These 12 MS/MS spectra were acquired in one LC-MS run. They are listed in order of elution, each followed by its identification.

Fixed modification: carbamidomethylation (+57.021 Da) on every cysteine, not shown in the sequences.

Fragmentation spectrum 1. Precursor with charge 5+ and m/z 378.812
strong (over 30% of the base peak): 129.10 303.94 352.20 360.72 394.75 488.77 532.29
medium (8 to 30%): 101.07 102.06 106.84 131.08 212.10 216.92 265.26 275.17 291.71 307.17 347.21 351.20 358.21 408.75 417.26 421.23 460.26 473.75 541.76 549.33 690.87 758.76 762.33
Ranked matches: {"VRVHGPGIQSGTTNKPNK": "90%"}
Share of listed intensity explained: 40% | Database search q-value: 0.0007 | Organism: Mus musculus
Ions assigned:
131.08 → y2^2+ +NK
358.21 → y3 +P
351.20 → y6^2+ +TNK
473.75 → y9^2+ +SGT
549.33 → b5
275.17 → b5^2+
352.20 → b7^2+ +PG
408.75 → b8^2+ +I
129.10 → y1-H2O
421.23 → y8-H2O^2+
690.87 → y14-H2O^2+
212.10 → internal GPG
101.07 → imm. Q

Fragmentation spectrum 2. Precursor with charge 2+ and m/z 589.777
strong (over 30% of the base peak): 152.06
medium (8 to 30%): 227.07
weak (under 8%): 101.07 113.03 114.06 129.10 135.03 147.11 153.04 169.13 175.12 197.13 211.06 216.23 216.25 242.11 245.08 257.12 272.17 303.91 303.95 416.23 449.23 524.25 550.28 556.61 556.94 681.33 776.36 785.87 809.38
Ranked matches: {"[Acetyl]-AQQQMTSSQK": "90%"}
Share of listed intensity explained: 9% | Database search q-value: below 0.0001 | Organism: Mus musculus
Ions assigned:
147.11 → y1 +K
449.23 → y4 +SSQ
550.28 → y5 +T
681.33 → y6 +M
809.38 → y7 +Q
114.06 → b1 +[Acetyl]-A
242.11 → b2 +Q
129.10 → y1-H2O
524.25 → y9-H2O^2+
101.07 → imm. Q

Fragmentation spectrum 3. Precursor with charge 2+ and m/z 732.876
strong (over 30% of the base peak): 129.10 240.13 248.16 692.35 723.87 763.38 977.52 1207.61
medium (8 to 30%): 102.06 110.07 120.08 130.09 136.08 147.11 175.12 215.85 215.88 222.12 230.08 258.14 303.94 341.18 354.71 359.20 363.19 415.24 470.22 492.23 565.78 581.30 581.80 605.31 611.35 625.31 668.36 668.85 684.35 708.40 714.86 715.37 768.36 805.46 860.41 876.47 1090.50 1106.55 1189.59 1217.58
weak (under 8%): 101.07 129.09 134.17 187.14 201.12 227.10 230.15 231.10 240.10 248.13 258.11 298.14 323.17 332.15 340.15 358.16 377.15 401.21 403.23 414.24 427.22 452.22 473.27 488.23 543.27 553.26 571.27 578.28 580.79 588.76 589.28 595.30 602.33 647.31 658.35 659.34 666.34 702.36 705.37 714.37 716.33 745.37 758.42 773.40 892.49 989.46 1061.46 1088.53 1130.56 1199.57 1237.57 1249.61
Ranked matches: {"EKTETLASLEDTK": "99%"}
Share of listed intensity explained: 62% | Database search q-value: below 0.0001 | Organism: Mus musculus
Ions assigned:
147.11 → y1 +K
248.16 → y2 +T
363.19 → y3 +D
492.23 → y4 +E
605.31 → y5 +L
692.35 → y6 +S
763.38 → y7 +A
876.47 → y8 +L
977.52 → y9 +T
1106.55 → y10 +E
1207.61 → y11 +T
668.36 → y12^2+ +K
258.14 → b2 +EK
359.20 → b3 +T
488.23 → b4 +E
589.28 → b5 +T
773.40 → b7 +LA
1217.58 → b11
129.10 → y1-H2O
130.09 → y1-NH3
745.37 → y7-H2O
1189.59 → y11-H2O
595.30 → y11-H2O^2+
659.34 → y12-H2O^2+
240.13 → b2-H2O
341.18 → b3-H2O
470.22 → b4-H2O
571.27 → b5-H2O
684.35 → b6-H2O
543.27 → b10-NH3^2+
1199.57 → b11-H2O
102.06 → a1
230.15 → a2
723.87 → precursor-H2O^2+
201.12 → internal SL
231.10 → internal TE
332.15 → internal TET
340.15 → internal LED-H2O
358.16 → internal LED
Probably mixed in: NDFTEEEEAQVR, charge 2, m/z 733.82; its peaks: y1 175.12, b2 230.08, b3 377.15, y5 602.33, y7 860.41, y8 989.46, y9 1090.50, y10 1237.57

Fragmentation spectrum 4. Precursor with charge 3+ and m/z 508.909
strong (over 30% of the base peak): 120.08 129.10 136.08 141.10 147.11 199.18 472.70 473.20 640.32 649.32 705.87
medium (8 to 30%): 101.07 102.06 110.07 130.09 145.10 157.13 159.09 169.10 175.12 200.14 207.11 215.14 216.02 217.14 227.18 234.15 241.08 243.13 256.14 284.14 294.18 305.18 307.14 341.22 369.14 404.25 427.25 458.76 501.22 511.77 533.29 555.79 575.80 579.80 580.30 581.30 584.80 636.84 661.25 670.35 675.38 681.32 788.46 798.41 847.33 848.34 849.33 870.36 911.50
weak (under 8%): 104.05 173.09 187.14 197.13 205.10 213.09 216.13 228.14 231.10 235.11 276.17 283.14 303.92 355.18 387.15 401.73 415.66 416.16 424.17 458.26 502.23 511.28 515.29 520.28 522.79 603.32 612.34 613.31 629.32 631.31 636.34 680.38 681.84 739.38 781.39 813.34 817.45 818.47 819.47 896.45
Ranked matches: {"YAEHQTDCLIFK": "99%"}
Share of listed intensity explained: 25% | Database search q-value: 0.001 | Organism: Mus musculus
Ions assigned:
147.11 → y1 +K
294.18 → y2 +F
680.38 → y5 +CLI
896.45 → y7 +TD
581.30 → y9^2+ +HQ
681.32 → y11^2+ +AE
235.11 → b2 +YA
129.10 → y1-H2O
130.09 → y1-NH3
276.17 → y2-H2O
207.11 → a2
101.07 → imm. Q
102.06 → imm. E
110.07 → imm. H
120.08 → imm. F
136.08 → imm. Y
Probably mixed in: LLEEQLQHEVASK, charge 3, m/z 508.61; its peaks: b2 227.18, y2 234.15, y3 305.18, y4 404.25, y5 533.29, b5 613.31, y6 670.35, y7 798.41, y8 911.50

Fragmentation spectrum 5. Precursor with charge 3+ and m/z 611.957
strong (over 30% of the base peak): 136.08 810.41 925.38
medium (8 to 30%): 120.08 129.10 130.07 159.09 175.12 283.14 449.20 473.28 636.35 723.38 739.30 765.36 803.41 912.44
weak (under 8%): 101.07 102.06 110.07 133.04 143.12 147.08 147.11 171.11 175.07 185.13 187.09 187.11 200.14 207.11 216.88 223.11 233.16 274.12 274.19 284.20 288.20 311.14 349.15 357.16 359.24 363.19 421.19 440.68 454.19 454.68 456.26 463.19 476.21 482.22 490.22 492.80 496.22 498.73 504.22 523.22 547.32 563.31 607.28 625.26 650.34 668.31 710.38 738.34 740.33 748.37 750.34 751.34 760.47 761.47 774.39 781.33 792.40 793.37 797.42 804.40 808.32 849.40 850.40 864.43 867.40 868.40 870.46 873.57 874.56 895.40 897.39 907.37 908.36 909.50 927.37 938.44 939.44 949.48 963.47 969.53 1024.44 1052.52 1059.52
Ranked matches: {"GSVDHENWVSSYNALR": "99%"}
Share of listed intensity explained: 47% | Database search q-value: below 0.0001 | Organism: Mus musculus
Ions assigned:
175.12 → y1 +R
288.20 → y2 +L
359.24 → y3 +A
473.28 → y4 +N
636.35 → y5 +Y
723.38 → y6 +S
810.41 → y7 +S
496.22 → b5
625.26 → b6 +E
739.30 → b7 +N
925.38 → b8 +W
463.19 → b8^2+
1024.44 → b9 +V
456.26 → y4-NH3
792.40 → y7-H2O
907.37 → b8-H2O
908.36 → b8-NH3
454.19 → b8-H2O^2+
454.68 → b8-NH3^2+
504.22 → b9-NH3^2+
897.39 → a8
147.08 → internal SS-CO
175.07 → internal SS
185.13 → internal AL
187.11 → internal SV
349.15 → internal YNA
102.06 → imm. E
110.07 → imm. H
136.08 → imm. Y
159.09 → imm. W

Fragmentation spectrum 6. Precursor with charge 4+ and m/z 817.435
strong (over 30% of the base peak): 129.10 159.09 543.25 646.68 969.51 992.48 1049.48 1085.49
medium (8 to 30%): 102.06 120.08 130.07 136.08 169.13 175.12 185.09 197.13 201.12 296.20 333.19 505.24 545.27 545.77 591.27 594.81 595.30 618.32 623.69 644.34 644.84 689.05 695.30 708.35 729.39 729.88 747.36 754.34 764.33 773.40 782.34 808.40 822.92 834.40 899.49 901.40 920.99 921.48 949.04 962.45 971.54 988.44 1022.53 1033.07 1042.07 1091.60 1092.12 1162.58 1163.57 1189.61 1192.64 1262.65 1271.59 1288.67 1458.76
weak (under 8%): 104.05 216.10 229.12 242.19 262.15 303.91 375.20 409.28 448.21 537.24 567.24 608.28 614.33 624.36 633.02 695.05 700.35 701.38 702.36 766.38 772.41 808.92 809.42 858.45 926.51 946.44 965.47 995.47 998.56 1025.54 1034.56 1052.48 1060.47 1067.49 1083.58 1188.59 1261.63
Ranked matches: {"LKETAESVLKKPVVDCVVSVPSFYTDAER": "90%"}
Share of listed intensity explained: 30% | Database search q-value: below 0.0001 | Organism: Mus musculus
Ions assigned:
175.12 → y1 +R
375.20 → y3 +AE
591.27 → y5 +TD
754.34 → y6 +Y
901.40 → y7 +F
988.44 → y8 +S
1085.49 → y9 +P
543.25 → y9^2+
1271.59 → y11 +SV
242.19 → b2 +LK
858.45 → b8
971.54 → b9 +L
899.49 → b16^2+
949.04 → b17^2+ +V
633.02 → b17^3+
998.56 → b18^2+ +V
1042.07 → b19^2+ +S
695.05 → b19^3+
1091.60 → b20^2+ +V
926.51 → b25^3+
1067.49 → y9-H2O
1033.07 → b19-H2O^2+
296.20 → internal PVV
102.06 → imm. E
120.08 → imm. F
136.08 → imm. Y

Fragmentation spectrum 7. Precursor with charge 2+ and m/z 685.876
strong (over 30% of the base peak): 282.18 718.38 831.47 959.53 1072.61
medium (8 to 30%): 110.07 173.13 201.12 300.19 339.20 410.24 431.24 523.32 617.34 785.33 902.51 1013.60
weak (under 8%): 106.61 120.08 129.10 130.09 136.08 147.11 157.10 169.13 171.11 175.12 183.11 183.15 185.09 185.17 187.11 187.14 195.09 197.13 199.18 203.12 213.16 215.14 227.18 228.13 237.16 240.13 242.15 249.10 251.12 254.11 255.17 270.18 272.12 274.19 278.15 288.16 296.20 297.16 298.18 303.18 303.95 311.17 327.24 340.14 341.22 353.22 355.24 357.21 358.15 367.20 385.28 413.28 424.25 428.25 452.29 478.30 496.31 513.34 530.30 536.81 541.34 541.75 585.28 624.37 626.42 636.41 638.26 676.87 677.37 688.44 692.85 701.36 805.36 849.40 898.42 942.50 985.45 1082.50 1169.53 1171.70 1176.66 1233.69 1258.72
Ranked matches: {"HGYPIDLLLSSR": "90%"}
Share of listed intensity explained: 8% | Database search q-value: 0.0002 | Organism: Mus musculus
Ions assigned:
175.12 → y1 +R
1013.60 → y9
1176.66 → y10 +Y
1233.69 → y11 +G
195.09 → b2 +HG
358.15 → b3 +Y
340.14 → b3-H2O
676.87 → precursor-H2O^2+
110.07 → imm. H
136.08 → imm. Y
677.37 → precursor-H2O^2+ M+1
Probably mixed in: LSVLGAITSVQQR, charge 2, m/z 686.40; its peaks: b2 201.12, b3 300.19, y2 303.18, b4 413.28, y3 431.24, y4 530.30, b6 541.34, y5 617.34, y6 718.38, y7 831.47, y8 902.51, y9 959.53, y10 1072.61, y12 1258.72

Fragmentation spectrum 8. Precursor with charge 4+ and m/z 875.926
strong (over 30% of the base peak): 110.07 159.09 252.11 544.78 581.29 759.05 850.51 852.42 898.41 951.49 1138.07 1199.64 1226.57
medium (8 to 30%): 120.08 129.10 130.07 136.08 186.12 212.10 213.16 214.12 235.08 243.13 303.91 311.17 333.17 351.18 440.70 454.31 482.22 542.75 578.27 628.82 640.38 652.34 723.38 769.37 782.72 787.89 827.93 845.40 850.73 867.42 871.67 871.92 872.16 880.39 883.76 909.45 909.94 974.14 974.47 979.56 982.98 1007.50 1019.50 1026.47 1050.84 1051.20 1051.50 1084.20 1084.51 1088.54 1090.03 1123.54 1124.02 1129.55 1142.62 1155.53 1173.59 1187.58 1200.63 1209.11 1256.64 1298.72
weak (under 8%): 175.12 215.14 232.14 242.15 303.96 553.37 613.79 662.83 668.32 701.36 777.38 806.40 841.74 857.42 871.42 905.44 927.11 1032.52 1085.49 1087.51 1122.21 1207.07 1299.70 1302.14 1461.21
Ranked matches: {"HNVMVSTEWAAPNVFKDGFNPAHVEAGLYGSR": "99%"}
Share of listed intensity explained: 72% | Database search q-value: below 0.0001
Ions assigned:
175.12 → y1 +R
652.34 → y6
723.38 → y7 +A
852.42 → y8 +E
951.49 → y9 +V
1088.54 → y10 +H
544.78 → y10^2+
1256.64 → y12 +PA
628.82 → y12^2+
787.89 → y15^2+ +GFN
845.40 → y16^2+ +D
909.45 → y17^2+ +K
982.98 → y18^2+ +F
1032.52 → y19^2+ +V
1138.07 → y21^2+ +PN
759.05 → y21^3+
1173.59 → y22^2+ +A
782.72 → y22^3+
1209.11 → y23^2+ +A
806.40 → y23^3+
1302.14 → y24^2+ +W
974.14 → y27^3+ +STE
1050.84 → y29^3+ +MV
252.11 → b2 +HN
351.18 → b3 +V
482.22 → b4 +M
581.29 → b5 +V
668.32 → b6 +S
769.37 → b7 +T
898.41 → b8 +E
542.75 → b9^2+ +W
1155.53 → b10 +A
578.27 → b10^2+
1226.57 → b11 +A
613.79 → b11^2+
1207.07 → b22^2+
850.73 → b23^3+ +H
883.76 → b24^3+ +V
974.47 → y18-NH3^2+
1129.55 → y21-NH3^2+
235.08 → b2-NH3
333.17 → b3-H2O
880.39 → b8-H2O
440.70 → b8-H2O^2+
871.42 → precursor-H2O^4+
871.67 → precursor-NH3^4+
186.12 → internal NV-CO
212.10 → internal PN
214.12 → internal NV
242.15 → internal AGL
311.17 → internal PNV
701.36 → internal PNVFKD
110.07 → imm. H
120.08 → imm. F
136.08 → imm. Y
159.09 → imm. W
871.92 → precursor-NH3^4+ M+1
Probably mixed in: VLIQVGYEPLPPTIGR, charge 2, m/z 876.51; its peaks: b2 213.16, y2 232.14, b4 454.31, b5 553.37, y6 640.38, y8 850.51, y9 979.56, y10 1142.62, y11 1199.64

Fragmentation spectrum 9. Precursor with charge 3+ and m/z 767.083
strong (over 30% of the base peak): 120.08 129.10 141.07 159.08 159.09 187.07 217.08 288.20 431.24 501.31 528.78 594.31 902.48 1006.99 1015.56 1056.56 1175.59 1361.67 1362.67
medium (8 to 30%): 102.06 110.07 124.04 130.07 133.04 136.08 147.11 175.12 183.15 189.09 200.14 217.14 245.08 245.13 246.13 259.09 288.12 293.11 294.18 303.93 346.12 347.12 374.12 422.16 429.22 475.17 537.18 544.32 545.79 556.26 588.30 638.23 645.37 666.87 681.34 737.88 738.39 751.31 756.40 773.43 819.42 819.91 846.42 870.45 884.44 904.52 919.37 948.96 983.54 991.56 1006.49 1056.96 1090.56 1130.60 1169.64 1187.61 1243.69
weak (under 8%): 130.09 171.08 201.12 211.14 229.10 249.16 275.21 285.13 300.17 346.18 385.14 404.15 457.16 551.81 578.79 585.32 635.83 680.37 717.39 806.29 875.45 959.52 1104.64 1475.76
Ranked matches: {"AKAEGLWNLFLPLETDPEKK": "99%"}
Share of listed intensity explained: 26% | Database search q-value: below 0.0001
Ions assigned:
147.11 → y1 +K
275.21 → y2 +K
501.31 → y4 +PE
717.39 → y6 +TD
846.42 → y7 +E
959.52 → y8 +L
1056.56 → y9 +P
528.78 → y9^2+
1169.64 → y10 +L
585.32 → y10^2+
200.14 → b2 +AK
756.40 → b7
870.45 → b8 +N
983.54 → b9 +L
1130.60 → b10 +F
1243.69 → b11 +L
129.10 → y1-H2O
130.09 → y1-NH3
738.39 → b7-H2O
346.12 → internal ETD
556.26 → internal PLETD
102.06 → imm. E
120.08 → imm. F
159.09 → imm. W
Probably mixed in: GETDEEYLWCIEQTLHFK, charge 3, m/z 766.68; its peaks: b2 187.07, b3 288.12, y2 294.18, y3 431.24, y4 544.32, y5 645.37, y6 773.43, y7 902.48, y8 1015.56, y9 1175.59, y10 1361.67

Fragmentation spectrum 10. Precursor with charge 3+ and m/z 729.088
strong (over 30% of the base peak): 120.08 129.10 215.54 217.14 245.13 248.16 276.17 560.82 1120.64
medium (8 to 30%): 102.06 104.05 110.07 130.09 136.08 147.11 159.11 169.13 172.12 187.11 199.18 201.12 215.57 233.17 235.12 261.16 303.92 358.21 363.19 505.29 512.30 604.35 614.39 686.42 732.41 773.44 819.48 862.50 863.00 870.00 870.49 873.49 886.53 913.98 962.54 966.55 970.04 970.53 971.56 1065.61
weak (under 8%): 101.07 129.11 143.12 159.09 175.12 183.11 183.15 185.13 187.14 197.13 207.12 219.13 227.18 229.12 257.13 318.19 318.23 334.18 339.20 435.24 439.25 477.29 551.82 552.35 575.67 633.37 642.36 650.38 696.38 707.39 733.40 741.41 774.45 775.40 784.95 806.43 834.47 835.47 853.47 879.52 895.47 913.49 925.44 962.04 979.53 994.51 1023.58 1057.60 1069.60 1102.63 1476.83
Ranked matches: {"SVFKPFIFVPHISPLLDTK": "99%"}
Share of listed intensity explained: 44% | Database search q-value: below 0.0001 | Organism: Mus musculus
Ions assigned:
147.11 → y1 +K
248.16 → y2 +T
363.19 → y3 +D
686.42 → y6 +PLL
773.44 → y7 +S
886.53 → y8 +I
1023.58 → y9 +H
512.30 → y9^2+
1120.64 → y10 +P
560.82 → y10^2+
862.50 → y15^2+
187.11 → b2 +SV
334.18 → b3 +F
819.48 → b7
966.55 → b8 +F
1065.61 → b9 +V
650.38 → b11^2+ +PH
129.10 → y1-H2O
130.09 → y1-NH3
1102.63 → y10-H2O
551.82 → y10-H2O^2+
741.41 → b13-H2O^2+
159.11 → a2
358.21 → internal PFI
435.24 → internal PHIS
505.29 → internal PFIF
604.35 → internal PFIFV
110.07 → imm. H
120.08 → imm. F

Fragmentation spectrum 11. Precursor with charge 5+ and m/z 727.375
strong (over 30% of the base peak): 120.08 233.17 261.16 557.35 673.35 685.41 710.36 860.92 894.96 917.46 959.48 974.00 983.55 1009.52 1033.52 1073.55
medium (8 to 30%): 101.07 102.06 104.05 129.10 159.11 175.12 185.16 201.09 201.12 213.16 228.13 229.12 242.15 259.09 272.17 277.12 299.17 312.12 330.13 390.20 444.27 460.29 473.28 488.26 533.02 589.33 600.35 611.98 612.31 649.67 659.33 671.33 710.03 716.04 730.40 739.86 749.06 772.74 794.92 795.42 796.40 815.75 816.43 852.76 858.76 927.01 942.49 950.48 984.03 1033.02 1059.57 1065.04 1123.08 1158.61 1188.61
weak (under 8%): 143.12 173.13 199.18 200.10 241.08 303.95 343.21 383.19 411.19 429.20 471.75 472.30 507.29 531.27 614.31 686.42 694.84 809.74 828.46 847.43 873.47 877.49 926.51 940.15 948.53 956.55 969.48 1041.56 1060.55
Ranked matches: {"KMALIQMGSVEEAVQALIELHNHDLGENHHLR": "99%"}
Share of listed intensity explained: 43% | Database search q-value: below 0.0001 | Organism: Mus musculus
Ions assigned:
175.12 → y1 +R
488.26 → y8^2+
614.31 → y10^2+ +HD
671.33 → y11^2+ +N
739.86 → y12^2+ +H
796.40 → y13^2+ +L
531.27 → y13^3+
860.92 → y14^2+ +E
917.46 → y15^2+ +I
611.98 → y15^3+
974.00 → y16^2+ +L
649.67 → y16^3+
1009.52 → y17^2+ +A
673.35 → y17^3+
1073.55 → y18^2+ +Q
716.04 → y18^3+
1123.08 → y19^2+ +V
749.06 → y19^3+
1158.61 → y20^2+ +A
772.74 → y20^3+
815.75 → y21^3+ +E
858.76 → y22^3+ +E
444.27 → b4
557.35 → b5 +I
685.41 → b6 +Q
343.21 → b6^2+
873.47 → b8 +MG
1059.57 → b10 +SV
1188.61 → b11 +E
659.33 → b12^2+ +E
694.84 → b13^2+ +A
1065.04 → y18-NH3^2+
942.49 → b9-H2O
471.75 → b9-H2O^2+
1041.56 → b10-H2O
299.17 → internal AVQ
312.12 → internal EEA-H2O
330.13 → internal EEA
429.20 → internal VEEA
101.07 → imm. Q
102.06 → imm. E
104.05 → imm. M
612.31 → y15^3+ M+1

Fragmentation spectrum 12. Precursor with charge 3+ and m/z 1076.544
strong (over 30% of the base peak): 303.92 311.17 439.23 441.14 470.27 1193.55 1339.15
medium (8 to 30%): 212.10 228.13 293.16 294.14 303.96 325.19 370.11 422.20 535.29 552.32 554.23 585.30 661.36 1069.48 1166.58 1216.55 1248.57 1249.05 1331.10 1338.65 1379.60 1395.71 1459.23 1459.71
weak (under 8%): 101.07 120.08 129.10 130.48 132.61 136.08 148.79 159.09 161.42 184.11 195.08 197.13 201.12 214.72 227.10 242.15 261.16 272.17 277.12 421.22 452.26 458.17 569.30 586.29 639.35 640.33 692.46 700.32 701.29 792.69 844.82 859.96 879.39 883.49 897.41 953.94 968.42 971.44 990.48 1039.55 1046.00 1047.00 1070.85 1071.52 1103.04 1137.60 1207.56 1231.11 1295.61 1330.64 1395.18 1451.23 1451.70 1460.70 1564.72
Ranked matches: {"NPVQISQEQLLALETALYFTHMDDPTPR": "99%"}
Share of listed intensity explained: 55% | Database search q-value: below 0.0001
Ions assigned:
272.17 → y2 +PR
470.27 → y4 +PT
585.30 → y5 +D
700.32 → y6 +D
968.42 → y8 +HM
1069.48 → y9 +T
1216.55 → y10 +F
1379.60 → y11 +Y
897.41 → y15^2+
953.94 → y16^2+ +L
1046.00 → y18^2+ +LA
1166.58 → y20^2+ +QL
1231.11 → y21^2+ +E
1338.65 → y23^2+ +SQ
1395.18 → y24^2+ +I
1459.23 → y25^2+ +Q
212.10 → b2 +NP
311.17 → b3 +V
439.23 → b4 +Q
552.32 → b5 +I
639.35 → b6 +S
1137.60 → b10
452.26 → y4-H2O
195.08 → b2-NH3
293.16 → b3-H2O
294.14 → b3-NH3
421.22 → b4-H2O
422.20 → b4-NH3
535.29 → b5-NH3
184.11 → a2
1070.85 → precursor-NH3^3+
197.13 → internal PV
201.12 → internal IS
228.13 → internal VQ
242.15 → internal QI
325.19 → internal PVQ
101.07 → imm. Q
120.08 → imm. F
136.08 → imm. Y
1339.15 → y23^2+ M+1

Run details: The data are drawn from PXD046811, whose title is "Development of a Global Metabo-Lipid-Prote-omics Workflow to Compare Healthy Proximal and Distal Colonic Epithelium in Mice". The specimen is from Mus musculus. MTBE/MeOH/NH4Cl extraction; protein pellet lysed in urea, reduced, alkylated, trypsin digested, C18 desalted; nanoLC Q Exactive HF-X, DDA, positive mode. Sample conditions: genotype: wild type; health: healthy. Digestion protease: trypsin. Tandem mass spectra were obtained on Q Exactive HF-X by means of HCD fragmentation.